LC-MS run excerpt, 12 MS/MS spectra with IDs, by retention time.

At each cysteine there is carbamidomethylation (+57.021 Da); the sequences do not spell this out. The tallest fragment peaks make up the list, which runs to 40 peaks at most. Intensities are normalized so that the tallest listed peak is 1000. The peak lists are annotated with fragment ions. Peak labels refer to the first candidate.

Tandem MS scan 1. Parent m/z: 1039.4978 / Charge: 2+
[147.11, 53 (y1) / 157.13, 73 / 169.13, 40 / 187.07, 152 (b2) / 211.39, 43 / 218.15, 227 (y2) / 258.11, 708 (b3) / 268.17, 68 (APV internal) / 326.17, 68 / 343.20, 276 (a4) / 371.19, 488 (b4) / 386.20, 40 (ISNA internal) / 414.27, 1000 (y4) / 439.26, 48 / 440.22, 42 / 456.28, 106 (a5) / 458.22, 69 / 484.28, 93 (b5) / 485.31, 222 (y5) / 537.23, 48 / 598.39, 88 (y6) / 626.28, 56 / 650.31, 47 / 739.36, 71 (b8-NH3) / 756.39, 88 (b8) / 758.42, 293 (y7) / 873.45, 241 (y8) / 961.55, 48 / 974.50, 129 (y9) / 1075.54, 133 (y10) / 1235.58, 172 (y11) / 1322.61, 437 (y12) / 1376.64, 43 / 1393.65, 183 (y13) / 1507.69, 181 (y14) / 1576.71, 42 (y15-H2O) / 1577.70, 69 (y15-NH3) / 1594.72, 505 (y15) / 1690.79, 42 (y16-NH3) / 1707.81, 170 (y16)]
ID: GEAIISNASCTTN[Deamidated]CLAPVAK
Est. probability: 99%
Close rivals: n/a
Molecular formula: C85H144N24O32S2
Intensity explained: 91%
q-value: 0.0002
Source protein: Glyceraldehyde-3-phosphate dehydrogenase (gapA, Q0K700)
Protein's organism: Cupriavidus necator
Stretches of unproven order: G1-E2, P17-V18

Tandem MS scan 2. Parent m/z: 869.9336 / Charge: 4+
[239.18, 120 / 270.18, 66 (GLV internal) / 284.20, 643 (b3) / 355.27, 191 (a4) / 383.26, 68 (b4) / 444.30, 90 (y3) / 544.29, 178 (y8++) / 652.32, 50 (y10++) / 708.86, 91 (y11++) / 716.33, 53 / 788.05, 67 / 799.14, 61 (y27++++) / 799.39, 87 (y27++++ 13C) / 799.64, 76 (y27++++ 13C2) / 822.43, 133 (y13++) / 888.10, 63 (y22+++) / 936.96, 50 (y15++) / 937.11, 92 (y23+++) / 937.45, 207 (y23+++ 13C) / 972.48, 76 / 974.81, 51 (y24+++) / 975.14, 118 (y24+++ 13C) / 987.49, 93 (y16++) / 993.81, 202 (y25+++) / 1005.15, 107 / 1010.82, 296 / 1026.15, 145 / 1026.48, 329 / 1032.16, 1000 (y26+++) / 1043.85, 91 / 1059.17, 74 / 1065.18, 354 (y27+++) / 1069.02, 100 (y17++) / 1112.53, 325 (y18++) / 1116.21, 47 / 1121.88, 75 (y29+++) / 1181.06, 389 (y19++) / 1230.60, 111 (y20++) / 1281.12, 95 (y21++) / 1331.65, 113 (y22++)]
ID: LGLVN[Deamidated]GLM[Oxidation]TTVHSYTNDQVLTDVYHEDLRR
Est. probability: 90%
Close rivals: n/a
Molecular formula: C150H238N42O51S
Intensity explained: 79%
Source protein: Glyceraldehyde-3-phosphate dehydrogenase, chromosomal (cbbGC, P50321)
Protein's organism: Cupriavidus necator
Stretches of unproven order: G2-L3, N16-D17, Q18-V19, T21-D22, V23-D27, L28-R30

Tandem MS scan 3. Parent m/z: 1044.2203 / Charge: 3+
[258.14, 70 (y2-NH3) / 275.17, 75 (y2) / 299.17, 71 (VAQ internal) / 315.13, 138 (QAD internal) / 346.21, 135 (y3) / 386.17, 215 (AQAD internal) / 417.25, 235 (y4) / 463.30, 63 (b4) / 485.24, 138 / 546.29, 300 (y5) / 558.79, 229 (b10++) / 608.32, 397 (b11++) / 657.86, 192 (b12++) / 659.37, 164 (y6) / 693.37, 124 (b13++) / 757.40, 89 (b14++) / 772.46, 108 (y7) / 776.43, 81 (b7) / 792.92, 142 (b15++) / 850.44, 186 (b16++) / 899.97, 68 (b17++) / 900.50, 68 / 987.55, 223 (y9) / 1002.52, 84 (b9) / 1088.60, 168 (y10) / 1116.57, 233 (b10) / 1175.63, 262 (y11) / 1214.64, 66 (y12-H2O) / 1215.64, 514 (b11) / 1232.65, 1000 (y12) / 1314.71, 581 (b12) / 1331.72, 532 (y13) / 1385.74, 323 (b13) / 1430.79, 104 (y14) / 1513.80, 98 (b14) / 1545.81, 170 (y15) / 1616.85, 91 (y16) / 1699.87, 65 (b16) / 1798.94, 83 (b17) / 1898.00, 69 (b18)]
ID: ILVHPESPENVVAQADVVGSTSQLIEAAQK picked at isotope +1
Est. probability: 99%
Close rivals: n/a
Molecular formula: C136H225N37O47
Intensity explained: 97%
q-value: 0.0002
Source protein: Quinolinate synthase (nadA, Q0K7A8)
Protein's organism: Cupriavidus necator
Stretches of unproven order: I1-H4, P5-S7, P8-E9, S22-Q23, Q29-K30

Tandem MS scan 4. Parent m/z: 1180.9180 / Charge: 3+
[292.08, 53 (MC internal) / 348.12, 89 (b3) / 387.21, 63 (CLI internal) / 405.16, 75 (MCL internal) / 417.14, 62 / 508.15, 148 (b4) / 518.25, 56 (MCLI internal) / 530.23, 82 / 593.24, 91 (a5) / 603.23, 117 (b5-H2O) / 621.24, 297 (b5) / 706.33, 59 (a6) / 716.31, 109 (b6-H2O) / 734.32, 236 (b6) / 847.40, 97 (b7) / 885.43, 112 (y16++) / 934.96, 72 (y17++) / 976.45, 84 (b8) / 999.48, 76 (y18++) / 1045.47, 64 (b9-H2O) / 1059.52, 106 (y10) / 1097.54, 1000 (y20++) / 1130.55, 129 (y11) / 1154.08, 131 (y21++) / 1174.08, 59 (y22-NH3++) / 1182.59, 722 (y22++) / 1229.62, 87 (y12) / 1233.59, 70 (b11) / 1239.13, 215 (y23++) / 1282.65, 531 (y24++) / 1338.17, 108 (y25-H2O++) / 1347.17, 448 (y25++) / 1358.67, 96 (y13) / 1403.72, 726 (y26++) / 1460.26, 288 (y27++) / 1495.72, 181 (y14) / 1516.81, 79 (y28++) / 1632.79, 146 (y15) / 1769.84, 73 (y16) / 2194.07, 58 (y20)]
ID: SEMCLILESLGIPVEVHHHEVAGQGQNEIGTR picked at isotope +1
Est. probability: 99%
Close rivals: n/a
Molecular formula: C150H243N45O50S2
Intensity explained: 98%
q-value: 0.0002
Source protein: Glutamine synthetase (glnA1, Q0K990)
Protein's organism: Cupriavidus necator
Stretches of unproven order: S1-M3, P13-V14, G23-R32

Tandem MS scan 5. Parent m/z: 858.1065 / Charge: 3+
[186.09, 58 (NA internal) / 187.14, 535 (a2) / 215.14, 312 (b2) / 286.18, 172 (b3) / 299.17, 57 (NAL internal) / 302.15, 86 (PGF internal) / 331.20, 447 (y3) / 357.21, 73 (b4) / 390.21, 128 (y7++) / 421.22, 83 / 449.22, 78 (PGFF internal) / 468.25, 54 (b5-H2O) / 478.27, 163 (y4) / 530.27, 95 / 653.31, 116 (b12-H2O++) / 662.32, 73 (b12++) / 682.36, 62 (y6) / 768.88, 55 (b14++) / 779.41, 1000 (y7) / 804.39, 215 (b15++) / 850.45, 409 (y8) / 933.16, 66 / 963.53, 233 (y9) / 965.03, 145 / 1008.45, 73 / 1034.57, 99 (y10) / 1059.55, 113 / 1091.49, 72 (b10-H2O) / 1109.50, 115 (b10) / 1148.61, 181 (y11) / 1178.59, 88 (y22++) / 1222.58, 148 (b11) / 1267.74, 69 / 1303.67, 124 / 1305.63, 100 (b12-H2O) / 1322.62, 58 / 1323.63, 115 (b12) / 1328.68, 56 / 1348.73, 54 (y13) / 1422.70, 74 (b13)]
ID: TLAAEWGEHNITVNALAPGFFPSK picked at isotope +2
Est. probability: 99%
Close rivals: n/a
Molecular formula: C119H176N30O34
Intensity explained: 86%
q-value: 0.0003
Source protein: SDR family oxidoreductase (H16_A1531, Q0KBF8)
Protein's organism: Cupriavidus necator
Stretches of unproven order: T1-L2, E5-N10, G19-F20, P22-K24

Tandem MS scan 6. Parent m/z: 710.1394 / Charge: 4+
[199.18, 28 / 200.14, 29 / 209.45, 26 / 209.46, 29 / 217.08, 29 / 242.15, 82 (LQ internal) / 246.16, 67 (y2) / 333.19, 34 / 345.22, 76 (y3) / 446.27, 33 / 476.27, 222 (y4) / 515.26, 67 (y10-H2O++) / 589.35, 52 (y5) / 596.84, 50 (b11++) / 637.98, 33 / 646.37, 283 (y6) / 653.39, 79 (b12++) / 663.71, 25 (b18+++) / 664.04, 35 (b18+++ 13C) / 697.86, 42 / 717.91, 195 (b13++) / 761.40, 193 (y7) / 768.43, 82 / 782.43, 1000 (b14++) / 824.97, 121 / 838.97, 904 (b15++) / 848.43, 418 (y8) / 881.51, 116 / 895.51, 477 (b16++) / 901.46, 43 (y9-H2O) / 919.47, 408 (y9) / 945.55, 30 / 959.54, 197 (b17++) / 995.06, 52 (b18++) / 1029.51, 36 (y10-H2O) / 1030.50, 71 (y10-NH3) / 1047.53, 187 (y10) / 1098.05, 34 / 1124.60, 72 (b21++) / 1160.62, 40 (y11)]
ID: IERAEAIRPGVLEEILQASDGIMVAR picked at isotope +1
Est. probability: 99%
Close rivals: n/a
Molecular formula: C122H210N36O39S
Intensity explained: 89%
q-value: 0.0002
Source protein: Pyruvate kinase (pyk1, Q0KE55)
Protein's organism: Cupriavidus necator
Stretches of unproven order: I1-V11, A25-R26

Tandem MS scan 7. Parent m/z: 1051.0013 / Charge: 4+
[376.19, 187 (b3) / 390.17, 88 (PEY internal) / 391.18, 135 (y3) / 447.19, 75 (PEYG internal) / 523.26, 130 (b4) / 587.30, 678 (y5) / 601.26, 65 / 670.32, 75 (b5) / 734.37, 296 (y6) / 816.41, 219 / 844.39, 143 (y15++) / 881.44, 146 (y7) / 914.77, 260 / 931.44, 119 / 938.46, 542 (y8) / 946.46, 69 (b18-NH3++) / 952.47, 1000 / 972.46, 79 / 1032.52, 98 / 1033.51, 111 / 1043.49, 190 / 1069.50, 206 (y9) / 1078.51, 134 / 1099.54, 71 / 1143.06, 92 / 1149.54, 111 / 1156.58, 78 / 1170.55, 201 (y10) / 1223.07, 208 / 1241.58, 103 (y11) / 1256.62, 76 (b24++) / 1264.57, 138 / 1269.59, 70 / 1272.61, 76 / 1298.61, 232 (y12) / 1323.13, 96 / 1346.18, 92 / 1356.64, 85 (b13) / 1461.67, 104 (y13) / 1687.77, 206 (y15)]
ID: FVEFFGEGTASLALPDRATIGNM[Oxidation]APEYGATMGFFPVDEK picked at isotope +2
Est. probability: 90%
Close rivals: n/a
Molecular formula: C191H280N44O59S2
Intensity explained: 53%
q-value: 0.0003
Source protein: Aconitate hydratase (acnA, Q0K8F1)
Protein's organism: Cupriavidus necator
Stretches of unproven order: F1-E3, G6-A13, L14-A24, P25-E26, P35-V36, D37-K39

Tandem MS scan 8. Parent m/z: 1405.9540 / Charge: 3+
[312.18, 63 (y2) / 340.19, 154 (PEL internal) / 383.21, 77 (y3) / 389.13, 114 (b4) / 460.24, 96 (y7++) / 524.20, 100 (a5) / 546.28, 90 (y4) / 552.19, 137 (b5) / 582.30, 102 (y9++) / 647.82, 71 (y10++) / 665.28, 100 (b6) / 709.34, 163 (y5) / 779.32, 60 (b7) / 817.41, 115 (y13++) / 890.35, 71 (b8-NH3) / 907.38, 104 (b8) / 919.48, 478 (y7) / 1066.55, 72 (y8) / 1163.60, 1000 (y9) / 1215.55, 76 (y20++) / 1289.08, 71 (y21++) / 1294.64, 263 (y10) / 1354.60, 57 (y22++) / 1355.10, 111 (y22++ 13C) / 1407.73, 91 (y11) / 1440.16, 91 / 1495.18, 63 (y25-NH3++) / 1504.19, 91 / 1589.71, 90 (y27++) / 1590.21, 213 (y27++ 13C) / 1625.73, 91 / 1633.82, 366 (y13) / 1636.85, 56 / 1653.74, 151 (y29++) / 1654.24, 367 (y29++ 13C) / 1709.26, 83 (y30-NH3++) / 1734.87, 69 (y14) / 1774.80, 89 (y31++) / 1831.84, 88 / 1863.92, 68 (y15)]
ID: ASDDYLNQGAGDQGLMFGYACDETPELMPFPIYYAHR picked at isotope +3
Est. probability: 98%
Close rivals: n/a
Molecular formula: C187H266N46O60S3
Intensity explained: 93%
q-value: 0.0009
Source protein: S-adenosylmethionine synthase (metK, Q0KF39)
Protein's organism: Cupriavidus necator
Stretches of unproven order: A1-D4, G9-A10, G11-L15, G18-D22, P25-E26, P31-I32, H36-R37

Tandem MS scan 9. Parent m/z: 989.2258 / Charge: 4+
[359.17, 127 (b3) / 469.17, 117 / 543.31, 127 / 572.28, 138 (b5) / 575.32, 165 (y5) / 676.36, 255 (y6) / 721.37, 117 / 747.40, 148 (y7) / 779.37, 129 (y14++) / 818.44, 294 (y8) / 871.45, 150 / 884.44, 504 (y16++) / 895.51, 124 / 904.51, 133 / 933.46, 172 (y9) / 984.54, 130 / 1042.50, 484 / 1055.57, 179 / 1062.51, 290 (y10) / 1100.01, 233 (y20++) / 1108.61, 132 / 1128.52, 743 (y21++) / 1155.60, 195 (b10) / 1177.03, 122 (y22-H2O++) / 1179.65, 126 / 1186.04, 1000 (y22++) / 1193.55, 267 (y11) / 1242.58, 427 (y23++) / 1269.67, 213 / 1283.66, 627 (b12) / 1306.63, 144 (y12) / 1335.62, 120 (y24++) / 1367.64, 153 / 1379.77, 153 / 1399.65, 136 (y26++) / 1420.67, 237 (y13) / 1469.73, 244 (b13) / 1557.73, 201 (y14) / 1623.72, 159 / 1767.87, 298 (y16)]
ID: MNINVGIHYLGAWLDGN[Deamidated]GCVPIHNLMEDAATAEISR picked at isotope +1
Est. probability: 90%
Close rivals: n/a
Molecular formula: C171H266N48O54S3
Intensity explained: 74%
Source protein: Malate synthase (aceB, Q0K9K7)
Protein's organism: Cupriavidus necator
Stretches of unproven order: M1-I3, N4-V5, G6-L10, G11-A12, N17-V20, P21-I22, A32-R36

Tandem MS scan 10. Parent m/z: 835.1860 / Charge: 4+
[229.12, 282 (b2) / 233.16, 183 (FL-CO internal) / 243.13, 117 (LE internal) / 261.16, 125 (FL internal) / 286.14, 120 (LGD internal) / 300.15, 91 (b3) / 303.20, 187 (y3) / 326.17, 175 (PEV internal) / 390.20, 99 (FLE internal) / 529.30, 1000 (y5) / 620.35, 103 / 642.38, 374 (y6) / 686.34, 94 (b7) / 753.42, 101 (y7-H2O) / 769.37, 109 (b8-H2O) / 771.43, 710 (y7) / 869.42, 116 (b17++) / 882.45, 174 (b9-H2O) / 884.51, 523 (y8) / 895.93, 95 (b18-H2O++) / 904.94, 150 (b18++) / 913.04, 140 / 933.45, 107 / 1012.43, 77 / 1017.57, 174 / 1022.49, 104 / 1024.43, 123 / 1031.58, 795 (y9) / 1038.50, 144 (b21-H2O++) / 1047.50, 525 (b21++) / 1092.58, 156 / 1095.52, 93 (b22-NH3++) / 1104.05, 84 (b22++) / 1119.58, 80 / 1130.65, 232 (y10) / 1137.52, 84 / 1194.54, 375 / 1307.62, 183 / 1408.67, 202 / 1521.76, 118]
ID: VEADGTLTIGITDHAQDALGDIVFLELPEVGK picked at isotope +1
Est. probability: 90%
Close rivals: n/a
Molecular formula: C148H238N36O51
Intensity explained: 77%
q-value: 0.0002
Source protein: Glycine cleavage system H protein (gcvH, Q0K5P4)
Protein's organism: Cupriavidus necator
Stretches of unproven order: V1-E2, D4-L7, T8-D17, L19-D21, P28-E29, V30-K32

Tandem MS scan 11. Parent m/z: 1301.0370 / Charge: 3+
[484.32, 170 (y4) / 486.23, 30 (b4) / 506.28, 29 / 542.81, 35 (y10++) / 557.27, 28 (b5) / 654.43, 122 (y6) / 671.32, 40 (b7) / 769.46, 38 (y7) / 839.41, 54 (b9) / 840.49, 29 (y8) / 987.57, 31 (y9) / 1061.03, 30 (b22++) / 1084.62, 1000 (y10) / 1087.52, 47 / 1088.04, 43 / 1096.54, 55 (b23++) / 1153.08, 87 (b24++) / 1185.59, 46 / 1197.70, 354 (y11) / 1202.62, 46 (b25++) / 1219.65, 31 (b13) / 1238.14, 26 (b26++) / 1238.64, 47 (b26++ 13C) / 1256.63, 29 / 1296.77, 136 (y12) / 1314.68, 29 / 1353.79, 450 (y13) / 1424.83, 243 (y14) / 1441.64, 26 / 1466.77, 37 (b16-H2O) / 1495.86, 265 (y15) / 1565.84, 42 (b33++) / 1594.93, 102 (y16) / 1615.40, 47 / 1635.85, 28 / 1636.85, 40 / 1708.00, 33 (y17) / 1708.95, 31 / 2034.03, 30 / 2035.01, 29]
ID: AWLDAGGPAPALVAGHSLGEYSALVAAGVIPFADAVPLVR picked at isotope +2
Est. probability: 99%
Close rivals: n/a
Molecular formula: C181H280N46O50
Intensity explained: 89%
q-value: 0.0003
Source protein: Malonyl CoA-acyl carrier protein transacylase (fabD, Q0K8M0)
Protein's organism: Cupriavidus necator
Stretches of unproven order: A1-D4, P8-A9, P10-V13, A14-S22, A35-V36, P37-R40

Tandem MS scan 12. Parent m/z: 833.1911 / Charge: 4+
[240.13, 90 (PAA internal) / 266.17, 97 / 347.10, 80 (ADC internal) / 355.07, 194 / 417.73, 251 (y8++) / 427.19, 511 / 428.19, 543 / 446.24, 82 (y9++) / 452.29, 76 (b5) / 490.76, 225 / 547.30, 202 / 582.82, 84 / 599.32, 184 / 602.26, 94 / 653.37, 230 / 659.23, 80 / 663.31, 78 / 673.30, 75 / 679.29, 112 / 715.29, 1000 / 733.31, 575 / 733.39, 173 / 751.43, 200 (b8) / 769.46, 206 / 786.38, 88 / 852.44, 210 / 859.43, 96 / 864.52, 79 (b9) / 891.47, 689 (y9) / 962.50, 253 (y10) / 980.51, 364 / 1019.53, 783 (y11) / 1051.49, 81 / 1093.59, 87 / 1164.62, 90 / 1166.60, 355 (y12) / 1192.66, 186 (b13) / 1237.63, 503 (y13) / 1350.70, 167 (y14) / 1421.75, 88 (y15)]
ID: VLPAAGELLAEAGIALADCAAIAFGAGPGSFTGLR picked at isotope +2
Est. probability: 90%
Close rivals: n/a
Molecular formula: C149H239N39O45S
Intensity explained: 41%
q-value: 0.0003
Stretches of unproven order: V1-A5, G6-L8, A10-G13, I14-A20, P28-R35

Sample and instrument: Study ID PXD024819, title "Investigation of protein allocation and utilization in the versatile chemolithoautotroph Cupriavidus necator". Species sampled: Cupriavidus necator H16. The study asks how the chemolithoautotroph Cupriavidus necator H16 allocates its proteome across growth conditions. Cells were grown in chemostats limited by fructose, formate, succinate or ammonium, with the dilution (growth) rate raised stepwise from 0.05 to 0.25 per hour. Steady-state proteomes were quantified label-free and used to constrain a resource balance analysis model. Sample details: strain: H16 (DSM 428); genome: GCA_000009285.2; material: whole cells; setting: chemostat steady state; medium: minimal medium, ammonium limitation (fructose carbon source); dilution rate: 0.20 per hour. Enzymatic digestion was performed using trypsin. Which instrument and fragmentation? Q Exactive HF and HCD.